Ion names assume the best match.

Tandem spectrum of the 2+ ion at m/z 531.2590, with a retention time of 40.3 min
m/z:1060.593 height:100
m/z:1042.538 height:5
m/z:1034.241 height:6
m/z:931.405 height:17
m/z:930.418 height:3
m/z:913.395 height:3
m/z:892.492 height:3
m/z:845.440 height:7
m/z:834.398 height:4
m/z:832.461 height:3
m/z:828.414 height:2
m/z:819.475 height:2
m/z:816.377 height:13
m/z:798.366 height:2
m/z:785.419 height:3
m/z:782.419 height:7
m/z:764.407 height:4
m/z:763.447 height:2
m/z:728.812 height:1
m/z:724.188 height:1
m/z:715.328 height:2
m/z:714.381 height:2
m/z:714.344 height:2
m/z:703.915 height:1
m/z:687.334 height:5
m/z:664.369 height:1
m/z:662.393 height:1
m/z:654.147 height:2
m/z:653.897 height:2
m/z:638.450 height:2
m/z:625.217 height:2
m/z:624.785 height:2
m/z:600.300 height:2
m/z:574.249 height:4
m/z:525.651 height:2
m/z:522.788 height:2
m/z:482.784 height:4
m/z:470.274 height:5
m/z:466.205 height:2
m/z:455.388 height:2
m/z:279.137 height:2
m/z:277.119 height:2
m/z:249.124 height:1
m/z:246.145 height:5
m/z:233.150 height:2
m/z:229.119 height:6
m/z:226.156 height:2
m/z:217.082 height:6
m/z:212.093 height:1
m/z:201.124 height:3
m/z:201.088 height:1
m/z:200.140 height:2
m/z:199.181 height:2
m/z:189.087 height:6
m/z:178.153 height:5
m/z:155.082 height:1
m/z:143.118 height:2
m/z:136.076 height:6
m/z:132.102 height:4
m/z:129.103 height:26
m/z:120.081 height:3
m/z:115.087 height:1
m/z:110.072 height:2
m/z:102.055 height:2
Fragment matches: 132.102 = y1 | 246.145 = y2 | 845.440 = y7 | 217.082 = b2 | 574.249 = b5 | 687.334 = b6 | 816.377 = b7 | 930.418 = b8 | 229.119 = y2-NH3 | 828.414 = y7-NH3 | 798.366 = b7-H2O | 913.395 = b8-NH3 | 189.087 = a2 | 102.055 = imm. E
Leading candidate: SENKDIENL
Est. probability: 0.98
Modified residues: none | Precursor mass error: -0.2 ppm | Cleavages seen: 5 of 8 | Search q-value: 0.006 | Protein match: Kinectin (KTN1, Q86UP2) | Residues: 1194-1202 | Protein's organism: Homo sapiens | Observed mass: 1060.503 Da

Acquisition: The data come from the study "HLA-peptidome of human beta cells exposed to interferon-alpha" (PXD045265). The sample is from Homo sapiens. Experimental condition: strain: ECN90 beta-cell line; material: pancreatic beta cells; treatment: interferon-alpha; fraction: even HPLC fractions pool. Protease digestion: not performed. Run on Q Exactive HF.